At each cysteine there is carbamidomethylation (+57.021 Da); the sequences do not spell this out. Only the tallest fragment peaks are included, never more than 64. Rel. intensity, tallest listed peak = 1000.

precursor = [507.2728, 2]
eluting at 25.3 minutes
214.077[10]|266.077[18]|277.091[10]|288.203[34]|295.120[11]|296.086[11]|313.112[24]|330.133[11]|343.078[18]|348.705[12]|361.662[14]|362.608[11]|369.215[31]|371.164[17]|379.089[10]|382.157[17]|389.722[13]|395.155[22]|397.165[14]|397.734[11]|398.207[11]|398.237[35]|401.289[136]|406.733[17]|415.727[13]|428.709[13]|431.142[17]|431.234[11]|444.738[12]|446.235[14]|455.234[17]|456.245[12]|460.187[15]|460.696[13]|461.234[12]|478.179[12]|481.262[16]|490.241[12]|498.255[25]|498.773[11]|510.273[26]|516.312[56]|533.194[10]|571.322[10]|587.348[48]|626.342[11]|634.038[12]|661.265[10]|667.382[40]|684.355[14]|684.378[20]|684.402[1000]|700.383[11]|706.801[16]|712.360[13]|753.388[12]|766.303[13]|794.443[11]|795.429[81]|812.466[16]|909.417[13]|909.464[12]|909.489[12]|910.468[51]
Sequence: NSQPADLLR
Conf.: very strong
Matched intensity: 65%
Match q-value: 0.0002
Protein match: ABC-type transporter, permease component (CCNA_02172, A0A0H3C964)
Residues: 393-401
Taxon: Caulobacter vibrioides
Labelled peaks: 288.203: y2+; 401.289: y3+; 516.312: y4+; 587.348: y5+; 684.402: y6+; 812.466: y7+; 406.733: y7++; 667.382: y6-NH3+; 794.443: y7-H2O+; 795.429: y7-NH3+; 397.734: y7-H2O++; 313.112: b3-NH3+

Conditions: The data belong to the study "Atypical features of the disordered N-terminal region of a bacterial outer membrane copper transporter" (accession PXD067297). The sample was prepared from Caulobacter vibrioides NA1000. Sample details: strain: NA1000; medium: PYE. Digestion enzyme: trypsin. Instrument | timsTOF Pro.